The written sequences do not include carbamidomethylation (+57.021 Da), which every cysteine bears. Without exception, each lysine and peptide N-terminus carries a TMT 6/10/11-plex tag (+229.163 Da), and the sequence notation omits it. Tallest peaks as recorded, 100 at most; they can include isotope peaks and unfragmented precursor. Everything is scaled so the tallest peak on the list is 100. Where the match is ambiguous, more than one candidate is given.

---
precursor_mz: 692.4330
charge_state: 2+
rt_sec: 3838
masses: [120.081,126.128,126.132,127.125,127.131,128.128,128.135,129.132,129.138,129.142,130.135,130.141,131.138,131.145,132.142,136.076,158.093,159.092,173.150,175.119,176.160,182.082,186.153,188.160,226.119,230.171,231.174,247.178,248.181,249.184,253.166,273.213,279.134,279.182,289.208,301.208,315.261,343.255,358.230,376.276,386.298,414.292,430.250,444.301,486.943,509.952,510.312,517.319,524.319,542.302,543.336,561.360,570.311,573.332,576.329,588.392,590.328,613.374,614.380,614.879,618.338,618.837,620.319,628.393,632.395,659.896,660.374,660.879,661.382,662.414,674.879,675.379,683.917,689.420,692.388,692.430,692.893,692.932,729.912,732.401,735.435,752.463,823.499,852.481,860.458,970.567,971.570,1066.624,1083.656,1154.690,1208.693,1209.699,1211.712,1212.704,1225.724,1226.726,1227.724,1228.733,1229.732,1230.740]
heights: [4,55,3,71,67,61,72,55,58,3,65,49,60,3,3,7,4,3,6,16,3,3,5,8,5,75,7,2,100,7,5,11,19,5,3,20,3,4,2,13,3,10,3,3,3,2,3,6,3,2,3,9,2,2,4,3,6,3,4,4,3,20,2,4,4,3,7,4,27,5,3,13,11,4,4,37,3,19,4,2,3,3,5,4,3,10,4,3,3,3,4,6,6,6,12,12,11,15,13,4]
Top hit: AIFAGYKR
Conf.: very strong
Runners-up: none in contention
PTMs: only the fixed ones
Error: +5.4 ppm
Matched intensity: 67%
Backbone bonds with an ion: 7 of 7
Protein: Large ribosomal subunit protein eL33 (Rpl35a, O55142)
Observed mass: 1382.851 Da
Residues whose order the peaks leave open: none
Matched peaks: {"120.08": "F immonium", "126.13": "reporter", "126.13": "reporter", "127.13": "reporter", "127.13": "reporter", "128.13": "reporter", "128.14": "reporter", "129.13": "reporter", "129.14": "reporter", "129.14": "reporter", "130.14": "reporter", "130.14": "reporter", "131.14": "reporter", "131.15": "reporter", "132.14": "reporter isotope", "136.08": "Y immonium", "158.09": "y1-NH3", "175.12": "y1", "230.17": "cleaved tag", "231.17": "cleaved tag isotope", "273.21": "a1", "301.21": "b1", "386.30": "a2", "414.29": "b2", "561.36": "b3", "632.40": "b4", "683.92": "precursor-NH3(2+)", "689.42": "b5", "692.43": "precursor(2+)", "692.93": "precursor(2+) isotope", "735.44": "y4-NH3", "752.46": "y4", "823.50": "y5", "852.48": "b6", "970.57": "y6", "971.57": "y6 isotope", "1066.62": "y7-NH3", "1083.66": "y7"}

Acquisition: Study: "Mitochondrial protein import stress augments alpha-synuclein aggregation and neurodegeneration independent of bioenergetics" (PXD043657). The analysed material came from Mus musculus. The proteins had been digested by trypsin. MS instrument: Orbitrap Fusion Lumos.